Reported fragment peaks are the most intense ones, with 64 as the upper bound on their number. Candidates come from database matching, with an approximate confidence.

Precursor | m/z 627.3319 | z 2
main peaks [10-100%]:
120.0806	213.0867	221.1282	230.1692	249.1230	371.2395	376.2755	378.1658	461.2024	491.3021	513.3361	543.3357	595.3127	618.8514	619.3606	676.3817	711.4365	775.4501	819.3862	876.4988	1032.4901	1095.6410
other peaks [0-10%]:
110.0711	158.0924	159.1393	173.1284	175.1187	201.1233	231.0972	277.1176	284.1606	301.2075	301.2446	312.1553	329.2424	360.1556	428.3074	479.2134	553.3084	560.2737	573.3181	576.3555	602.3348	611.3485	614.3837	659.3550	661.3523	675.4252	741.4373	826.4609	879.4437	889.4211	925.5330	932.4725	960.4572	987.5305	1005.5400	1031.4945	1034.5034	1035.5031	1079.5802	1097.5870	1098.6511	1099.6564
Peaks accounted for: 376.2755: y1 +K(+229.16) | 491.3021: y2 +D | 619.3606: y3 +Q | 676.3817: y4 +G | 775.4501: y5 +V | 876.4988: y6 +T | 1005.5400: y7 +E | 249.1230: b2 +TF | 378.1658: b3 +E | 479.2134: b4 +T | 602.3348: y3-NH3 | 659.3550: y4-NH3 | 987.5305: y7-H2O | 360.1556: b3-H2O | 461.2024: b4-H2O | 560.2737: b5-H2O | 221.1282: a2 | 173.1284: TV-CO internal | 201.1233: TV internal | 213.0867: ET-H2O internal | 231.0972: ET internal | 277.1176: FE internal | 120.0806: imm(F) | 230.1692: cleaved tag
Plausible peptides:
1. TFETVGQDK(+229.16) (confidence 99%)
Modified residues: a TMT 6/10/11-plex tag on K9
Error: -0.8 ppm
Bonds covered: 7 of 8
Protein: Medium-chain acyl-CoA ligase ACSF2, mitochondrial (Acsf2, Q8VCW8)
Position in protein: 479-487
Protein's organism: Mus musculus
Measured neutral mass: 1252.649 Da
Order not fixed by the main ion series: T1-F2

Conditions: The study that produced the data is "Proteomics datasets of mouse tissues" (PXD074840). This sample is of Mus musculus origin. The sample: strain: C57BL/6N; sex: male and female mixed in TMT set. The enzyme used for digestion was trypsin. MS instrument: Orbitrap Exploris 240 | fragmentation: HCD.